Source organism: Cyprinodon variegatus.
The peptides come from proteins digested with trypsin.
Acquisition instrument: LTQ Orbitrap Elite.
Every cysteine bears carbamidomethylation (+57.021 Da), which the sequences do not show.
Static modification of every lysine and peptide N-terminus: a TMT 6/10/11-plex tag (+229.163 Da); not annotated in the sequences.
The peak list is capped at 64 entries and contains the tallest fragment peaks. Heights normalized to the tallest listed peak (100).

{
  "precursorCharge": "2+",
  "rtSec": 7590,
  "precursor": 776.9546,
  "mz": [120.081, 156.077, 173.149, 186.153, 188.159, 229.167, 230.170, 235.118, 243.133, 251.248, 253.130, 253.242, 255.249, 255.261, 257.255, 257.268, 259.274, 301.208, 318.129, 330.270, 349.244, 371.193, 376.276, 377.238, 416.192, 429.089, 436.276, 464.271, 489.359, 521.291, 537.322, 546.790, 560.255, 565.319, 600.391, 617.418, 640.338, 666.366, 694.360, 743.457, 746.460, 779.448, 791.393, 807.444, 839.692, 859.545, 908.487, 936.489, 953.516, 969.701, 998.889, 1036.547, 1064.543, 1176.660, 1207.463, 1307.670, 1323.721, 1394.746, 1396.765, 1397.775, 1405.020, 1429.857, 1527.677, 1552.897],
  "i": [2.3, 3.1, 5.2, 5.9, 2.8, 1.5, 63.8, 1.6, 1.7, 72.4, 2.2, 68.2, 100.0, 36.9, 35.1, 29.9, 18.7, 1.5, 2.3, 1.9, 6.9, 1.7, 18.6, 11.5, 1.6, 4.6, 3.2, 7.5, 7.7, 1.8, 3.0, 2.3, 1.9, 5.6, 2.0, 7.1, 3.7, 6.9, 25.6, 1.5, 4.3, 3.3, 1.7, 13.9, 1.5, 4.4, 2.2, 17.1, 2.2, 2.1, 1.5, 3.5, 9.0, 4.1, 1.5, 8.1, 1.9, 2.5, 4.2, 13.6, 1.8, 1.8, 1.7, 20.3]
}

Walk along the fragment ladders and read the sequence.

The 2+ precursor at m/z 776.9546 corresponds to a neutral mass of 1551.895 Da.

The y ions, taken from the C-terminus, build up from water plus a proton (19.018):
y1 376.276: +357.258 = K(+229.16)
y2 489.359: +113.083 = L/I
y3 617.418: +128.059 = Q
y4 746.460: +129.042 = E
y5 859.545: +113.085 = L/I
y 1176.660: +317.115 = a mass that would fit M + W
Whole peptide (MH+) minus the last y ion: 376.24 = F with the terminal +229.16

b series read N-terminus first; origin at a proton (1.007):
b1 377.238: +376.231 = F with the terminal +229.16
b2 464.271: +87.033 = S
b3 565.319: +101.048 = T
b4 694.360: +129.041 = E
b5 807.444: +113.084 = L/I
b6 936.489: +129.045 = E
b7 1064.543: +128.054 = Q
Remaining mass between the last b ion and MH+ - H2O: 470.35 = a mass that would fit K(+229.16) + L/I

It matches FSTELEQLK, which is 1551.891 Da by calculation. The masses do not tell L from I, so that choice is not read from the ladders.

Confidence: 0.99
Explained peaks: 120.081 Imm-F; 230.170 cleaved tag; 318.129 int. STE; 349.244 a1; 371.193 int. LEQ; 376.276 y1; 377.238 b1; 436.276 a2; 464.271 b2; 489.359 y2; 537.322 a3; 565.319 b3; 600.391 y3-NH3; 617.418 y3; 666.366 a4; 694.360 b4; 746.460 y4; 779.448 a5; 807.444 b5; 859.545 y5; 908.487 a6; 936.489 b6; 1036.547 a7; 1064.543 b7; 1176.660 y8; 1552.897 prec